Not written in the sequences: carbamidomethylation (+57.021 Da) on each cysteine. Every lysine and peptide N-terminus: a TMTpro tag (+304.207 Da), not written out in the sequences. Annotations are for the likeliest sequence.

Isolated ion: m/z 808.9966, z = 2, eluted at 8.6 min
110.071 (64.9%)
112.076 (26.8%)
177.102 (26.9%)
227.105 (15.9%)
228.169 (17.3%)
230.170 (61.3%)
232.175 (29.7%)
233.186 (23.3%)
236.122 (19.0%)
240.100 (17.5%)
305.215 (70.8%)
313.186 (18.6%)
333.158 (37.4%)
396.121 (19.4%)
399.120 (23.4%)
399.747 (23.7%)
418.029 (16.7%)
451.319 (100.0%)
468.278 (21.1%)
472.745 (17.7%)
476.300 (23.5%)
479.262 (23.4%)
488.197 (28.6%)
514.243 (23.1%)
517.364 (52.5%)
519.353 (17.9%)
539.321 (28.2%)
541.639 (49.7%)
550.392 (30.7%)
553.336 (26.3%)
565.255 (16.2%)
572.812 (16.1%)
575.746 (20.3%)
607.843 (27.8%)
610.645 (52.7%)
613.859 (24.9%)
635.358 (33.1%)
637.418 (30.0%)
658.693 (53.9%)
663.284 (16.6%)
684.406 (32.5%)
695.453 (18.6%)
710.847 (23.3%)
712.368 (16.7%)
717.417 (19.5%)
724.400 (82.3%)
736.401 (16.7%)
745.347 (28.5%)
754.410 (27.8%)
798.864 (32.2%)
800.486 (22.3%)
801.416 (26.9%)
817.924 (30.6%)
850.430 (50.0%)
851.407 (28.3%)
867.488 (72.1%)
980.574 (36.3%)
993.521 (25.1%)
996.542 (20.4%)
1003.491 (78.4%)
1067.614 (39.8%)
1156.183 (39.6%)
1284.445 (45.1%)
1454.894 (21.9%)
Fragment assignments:
305.215: intact tag
451.319: y1
468.278: b1
539.321: b2
550.392: y2
635.358: b3-H2O
637.418: y3
736.401: b4-H2O
754.410: b4
800.486: parent-NH3++
867.488: b5
980.574: b6
1067.614: b7
Proposed sequence: YANTLLSVK
Match probability: 99%
Mods: only the fixed ones | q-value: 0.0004 | From protein: Ras GTPase-activating-like protein IQGAP2 (IQGAP2, Q13576) | Residues: 412-420 | Observed mass: 1615.979 Da

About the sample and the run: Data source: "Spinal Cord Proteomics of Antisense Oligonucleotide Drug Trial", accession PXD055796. Species of origin: Homo sapiens. The protein sample was treated with trypsin for digestion. Instrument = Orbitrap Astral; fragmentation = HCD.